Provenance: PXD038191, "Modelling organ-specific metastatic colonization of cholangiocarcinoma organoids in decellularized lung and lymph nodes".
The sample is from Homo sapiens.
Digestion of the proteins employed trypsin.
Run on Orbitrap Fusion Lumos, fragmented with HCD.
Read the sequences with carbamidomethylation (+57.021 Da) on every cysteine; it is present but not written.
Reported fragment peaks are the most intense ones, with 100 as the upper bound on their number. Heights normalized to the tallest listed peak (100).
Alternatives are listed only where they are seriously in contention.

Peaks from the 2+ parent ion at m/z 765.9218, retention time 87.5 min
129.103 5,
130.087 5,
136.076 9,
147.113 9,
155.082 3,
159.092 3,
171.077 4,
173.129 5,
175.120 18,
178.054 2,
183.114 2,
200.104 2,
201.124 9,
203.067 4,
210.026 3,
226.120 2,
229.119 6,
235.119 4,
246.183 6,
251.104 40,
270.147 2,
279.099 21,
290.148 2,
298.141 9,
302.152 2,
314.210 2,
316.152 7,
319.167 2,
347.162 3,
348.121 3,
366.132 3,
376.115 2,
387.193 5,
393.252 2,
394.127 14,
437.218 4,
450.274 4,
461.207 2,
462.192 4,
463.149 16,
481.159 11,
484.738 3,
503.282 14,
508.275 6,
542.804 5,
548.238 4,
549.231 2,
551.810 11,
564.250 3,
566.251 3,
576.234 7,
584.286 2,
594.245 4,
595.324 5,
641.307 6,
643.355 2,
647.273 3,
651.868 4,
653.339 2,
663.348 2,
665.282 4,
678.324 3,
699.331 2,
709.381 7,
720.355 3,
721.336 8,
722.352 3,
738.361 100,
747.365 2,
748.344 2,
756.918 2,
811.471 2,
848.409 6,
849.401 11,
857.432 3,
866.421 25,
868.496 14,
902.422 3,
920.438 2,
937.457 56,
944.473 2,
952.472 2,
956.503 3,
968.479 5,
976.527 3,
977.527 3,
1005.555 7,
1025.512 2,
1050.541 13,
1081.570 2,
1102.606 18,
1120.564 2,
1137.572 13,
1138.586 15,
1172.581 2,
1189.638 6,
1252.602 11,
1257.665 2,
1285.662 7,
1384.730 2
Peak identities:
y(1) +K 147.113
y(2) +V 246.183
y(3) +F 393.252
y(4) +G 450.274
y(7) +TFL 811.471
y(8) +G 868.496
y(9) +H 1005.555
y(9) 2+ 503.282
y(10) +P 1102.606
y(10) 2+ 551.810
y(11) +S 1189.638
y(11) 2+ 595.324
y(12) 2+ +L 651.868
y(13) 2+ +N[Deamidated] 709.381
b(2) +LN[Deamidated] 229.119
b(6) 663.348
b(9) +GTF 968.479
b(10) +L 1081.570
b(11) +G 1138.586
b(12) +F 1285.662
b(13) +V 1384.730
y(1)-H2O 129.103
y(1)-NH3 130.087
y(10)-H2O 2+ 542.804
y(12)-NH3 2+ 643.355
b(5)-H2O 508.275
a(2) 201.124
a(3) 314.210
a(12) 1257.665
prec-H2O 2+ 756.918
int(N[Deamidated]LS-H2O) 298.141
int(N[Deamidated]LS) 316.152
int(PHGTFL) 653.339
Possible peptides:
#1 LN[Deamidated]LSPHGTFLGFVK: confident
Modified residues: deamidation on N2
Molecular formula: C73H111N17O19
Monoisotopic mass: 1529.8242 Da
Share of listed intensity explained: 28%
Backbone bonds with an ion: 12 of 13
Order not shown by the fragments: T8-F9